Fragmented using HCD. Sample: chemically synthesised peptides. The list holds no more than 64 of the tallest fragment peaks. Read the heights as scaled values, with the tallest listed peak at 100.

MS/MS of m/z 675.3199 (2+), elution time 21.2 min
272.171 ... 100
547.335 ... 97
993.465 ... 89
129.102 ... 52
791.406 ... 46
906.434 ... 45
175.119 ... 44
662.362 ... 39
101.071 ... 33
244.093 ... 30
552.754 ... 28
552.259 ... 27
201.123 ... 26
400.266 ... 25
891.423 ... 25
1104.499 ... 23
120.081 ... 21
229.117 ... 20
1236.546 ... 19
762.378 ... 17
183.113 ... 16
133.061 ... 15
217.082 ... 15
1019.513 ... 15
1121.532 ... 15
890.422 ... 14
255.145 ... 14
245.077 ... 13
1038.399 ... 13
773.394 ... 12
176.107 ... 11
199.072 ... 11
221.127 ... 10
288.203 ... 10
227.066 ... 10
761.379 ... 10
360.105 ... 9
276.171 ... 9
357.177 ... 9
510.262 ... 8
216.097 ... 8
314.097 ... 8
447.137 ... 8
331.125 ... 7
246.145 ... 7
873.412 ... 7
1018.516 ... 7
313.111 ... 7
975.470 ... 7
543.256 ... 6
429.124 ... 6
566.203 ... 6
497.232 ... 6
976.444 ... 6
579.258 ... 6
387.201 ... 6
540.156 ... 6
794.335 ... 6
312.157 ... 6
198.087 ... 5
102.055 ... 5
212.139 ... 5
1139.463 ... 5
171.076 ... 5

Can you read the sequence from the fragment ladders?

In neutral form, the 2+ precursor at m/z 675.3199 has a mass of 1348.625 Da.

y series, C-terminal end first, starting from the mass of water plus a proton (19.018):
y1 175.119: +156.101 = R
y2 272.171: +97.052 = P
y3 400.266: +128.095 = K
y4 547.335: +147.069 = F
y5 662.362: +115.027 = D
y6 791.406: +129.044 = E
y7 906.434: +115.028 = D
y8 993.465: +87.031 = S
y9 1121.532: +128.067 = Q
y10 1236.546: +115.014 = D
Difference between MH+ and the last y ion: 113.09 = L/I

The b series is read from the N-terminus and starts from a proton (1.007):
b2 229.117: +228.110 = a gap that may be D + L/I, or E + V, or M + P (this step gives no order)
b3 357.177: +128.060 = Q

Match = LDQSDEDFKPR, mass (calc.) = 1348.626 Da. Note that the steps do not separate L from I.

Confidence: 0.99
Interpreted peaks: 101.071 (immonium Q), 102.055 (immonium E), 120.081 (immonium F), 175.119 (y_1), 198.087 (internal QS-H2O), 201.123 (a_2), 216.097 (internal QS), 217.082 (internal DE-CO), 227.066 (internal DE-H2O), 229.117 (b_2), 244.093 (internal DQ), 245.077 (internal DE), 255.145 (y_2-NH3), 272.171 (y_2), 276.171 (internal FK), 331.125 (internal DQS), 357.177 (b_3), 360.105 (internal DED), 387.201 (y_6-H2O^2+), 400.266 (y_3), 447.137 (internal SDED), 497.232 (y_8^2+), 547.335 (y_4), 552.259 (y_9-H2O^2+), 552.754 (y_9-NH3^2+), 579.258 (b_10-H2O^2+), 662.362 (y_5), 773.394 (y_6-H2O), 791.406 (y_6), 906.434 (y_7), 976.444 (y_8-NH3), 993.465 (y_8), 1104.499 (y_9-NH3), 1121.532 (y_9), 1236.546 (y_10)